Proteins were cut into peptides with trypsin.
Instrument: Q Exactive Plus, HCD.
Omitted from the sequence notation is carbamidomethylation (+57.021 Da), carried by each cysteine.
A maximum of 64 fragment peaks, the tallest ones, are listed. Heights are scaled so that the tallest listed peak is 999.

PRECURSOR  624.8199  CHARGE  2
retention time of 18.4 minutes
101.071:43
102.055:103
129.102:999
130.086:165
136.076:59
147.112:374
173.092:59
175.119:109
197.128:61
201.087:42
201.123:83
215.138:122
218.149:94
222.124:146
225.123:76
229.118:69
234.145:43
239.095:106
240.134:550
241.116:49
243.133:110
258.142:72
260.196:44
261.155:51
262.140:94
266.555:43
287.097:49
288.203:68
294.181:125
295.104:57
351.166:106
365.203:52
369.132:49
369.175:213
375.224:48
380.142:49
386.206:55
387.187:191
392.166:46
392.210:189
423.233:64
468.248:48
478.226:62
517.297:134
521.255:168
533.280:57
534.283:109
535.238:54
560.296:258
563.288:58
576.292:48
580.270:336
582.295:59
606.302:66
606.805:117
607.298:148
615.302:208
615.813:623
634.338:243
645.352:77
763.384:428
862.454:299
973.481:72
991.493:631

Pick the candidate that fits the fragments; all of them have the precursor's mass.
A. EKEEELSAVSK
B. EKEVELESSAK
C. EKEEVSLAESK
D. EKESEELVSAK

Which one? B, EKEVELESSAK. b and y ion matches: 7 for A, 12 for B, 9 for C and 7 for D.

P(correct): 99%
Explained peaks:
129.10  y1-H2O
991.49  y9
615.81  precursor-H2O++
240.13  b2-H2O
763.38  y7
147.11  y1
862.45  y8
560.30  y10++
634.34  y6
369.18  b3-H2O
615.30  b5
387.19  b3
392.21  y4
521.26  y5
130.09  y1-NH3
215.14  internal EL-CO
243.13  internal EL
102.06  a1
218.15  y2
201.12  y2-NH3
225.12  internal EL-H2O
973.48  y9-H2O
258.14  b2
229.12  internal EV
241.12  b2-NH3
468.25  b4-H2O